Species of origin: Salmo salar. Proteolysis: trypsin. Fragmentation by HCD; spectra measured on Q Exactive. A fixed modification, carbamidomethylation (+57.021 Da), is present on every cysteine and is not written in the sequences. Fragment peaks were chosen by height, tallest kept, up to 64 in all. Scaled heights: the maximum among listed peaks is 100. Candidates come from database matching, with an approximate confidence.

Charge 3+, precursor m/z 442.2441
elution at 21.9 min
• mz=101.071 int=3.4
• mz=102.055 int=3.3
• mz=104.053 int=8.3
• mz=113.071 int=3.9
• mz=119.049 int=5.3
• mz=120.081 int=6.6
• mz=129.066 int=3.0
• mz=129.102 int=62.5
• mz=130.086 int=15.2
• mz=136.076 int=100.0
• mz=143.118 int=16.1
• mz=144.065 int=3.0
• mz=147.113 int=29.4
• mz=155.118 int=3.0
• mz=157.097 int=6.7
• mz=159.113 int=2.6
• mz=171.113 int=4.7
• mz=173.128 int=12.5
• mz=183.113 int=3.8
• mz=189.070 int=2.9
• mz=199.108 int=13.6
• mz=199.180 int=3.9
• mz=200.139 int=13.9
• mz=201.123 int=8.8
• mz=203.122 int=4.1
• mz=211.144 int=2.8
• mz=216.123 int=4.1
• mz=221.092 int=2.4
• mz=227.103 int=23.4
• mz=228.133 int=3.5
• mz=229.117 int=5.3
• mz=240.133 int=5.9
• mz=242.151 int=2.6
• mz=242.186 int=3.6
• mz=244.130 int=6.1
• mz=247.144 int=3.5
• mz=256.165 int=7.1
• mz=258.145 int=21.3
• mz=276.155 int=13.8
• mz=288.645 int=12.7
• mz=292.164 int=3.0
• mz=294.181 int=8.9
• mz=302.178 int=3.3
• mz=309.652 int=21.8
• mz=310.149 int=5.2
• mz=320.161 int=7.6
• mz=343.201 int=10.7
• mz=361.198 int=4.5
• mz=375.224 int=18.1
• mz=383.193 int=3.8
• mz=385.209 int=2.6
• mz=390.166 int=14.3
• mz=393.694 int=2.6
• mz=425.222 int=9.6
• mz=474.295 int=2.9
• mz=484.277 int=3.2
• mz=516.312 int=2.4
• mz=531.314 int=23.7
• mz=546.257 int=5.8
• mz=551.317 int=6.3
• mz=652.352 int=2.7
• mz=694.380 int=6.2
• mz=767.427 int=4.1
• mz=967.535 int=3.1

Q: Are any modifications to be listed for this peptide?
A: No.

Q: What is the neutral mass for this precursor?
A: That works out to 1323.710 Da: (m/z − 1.00728) × 3.

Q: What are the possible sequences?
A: LKPEYYGVVEK (firm)

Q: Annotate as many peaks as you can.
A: imm Y = 136.076, y(1)-H2O = 129.102, y(1) = 147.113, y(5) = 531.314, y(2)-H2O = 258.145, y(3) = 375.224, y(1)-NH3 = 130.086, internal PEY = 390.166, y(2) = 276.155, internal YGV = 320.161, internal GVV = 256.165, y(6) = 694.380, b(2) = 242.186, imm E = 102.055, y(4) = 474.295, internal GVVE = 385.209

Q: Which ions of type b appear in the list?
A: b2.

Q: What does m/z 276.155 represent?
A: The peak at m/z 276.155 belongs to y(2), i.e. the last 2 residues (EK), charge 1+.

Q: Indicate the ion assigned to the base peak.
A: Ion: imm Y. m/z: 136.076. Corresponds to the immonium ion of tyrosine.

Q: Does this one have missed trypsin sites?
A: Missed cleavages: none.